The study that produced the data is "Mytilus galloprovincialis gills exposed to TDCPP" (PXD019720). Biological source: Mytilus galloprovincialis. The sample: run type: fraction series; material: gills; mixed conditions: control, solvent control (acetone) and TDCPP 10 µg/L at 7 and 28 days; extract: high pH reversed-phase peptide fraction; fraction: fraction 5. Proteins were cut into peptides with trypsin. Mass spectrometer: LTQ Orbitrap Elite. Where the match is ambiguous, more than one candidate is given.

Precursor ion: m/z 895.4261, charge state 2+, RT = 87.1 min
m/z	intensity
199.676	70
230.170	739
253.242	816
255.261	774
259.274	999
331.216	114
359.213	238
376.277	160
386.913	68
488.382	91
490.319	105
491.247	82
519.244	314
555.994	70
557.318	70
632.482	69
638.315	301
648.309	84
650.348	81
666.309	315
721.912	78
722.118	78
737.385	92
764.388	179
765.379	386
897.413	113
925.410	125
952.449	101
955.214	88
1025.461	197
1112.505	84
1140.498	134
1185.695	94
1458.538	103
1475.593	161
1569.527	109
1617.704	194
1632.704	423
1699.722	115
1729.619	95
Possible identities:
1. [+229.1629]-EC[+57.0215]FVC[+57.0215]TNC[+57.0215]NK[+229.1629] - 0.99
Modifications: a TMT 6/10/11-plex tag on the N-terminus, carbamidomethylation on C2, carbamidomethylation on C5, carbamidomethylation on C8 and a TMT 6/10/11-plex tag on K10 | Monoisotopic mass: 1788.8363 Da | Mass error: +0.8 ppm | Matched intensity: 45% | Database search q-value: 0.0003 | Protein: Uncharacterized protein (MGAL_10B031643, A0A8B6FV73) | Residues: 493-502 | Taxon: Mytilus galloprovincialis | Precursor neutral mass: 1788.838 Da | Order taken from the database: none
Ions assigned:
| m/z | ion |
|---|---|
| 230.170 | intact tag |
| 331.216 | a1 |
| 359.213 | b1 |
| 376.277 | y1 |
| 490.319 | y2 |
| 491.247 | a2 |
| 519.244 | b2 |
| 638.315 | a3 |
| 648.309 | b3-H2O |
| 650.348 | y3 |
| 666.309 | b3 |
| 737.385 | a4 |
| 764.388 | y4 |
| 765.379 | b4 |
| 897.413 | a5 |
| 925.410 | b5 |
| 1025.461 | y6 |
| 1112.505 | a7 |
| 1140.498 | b7 |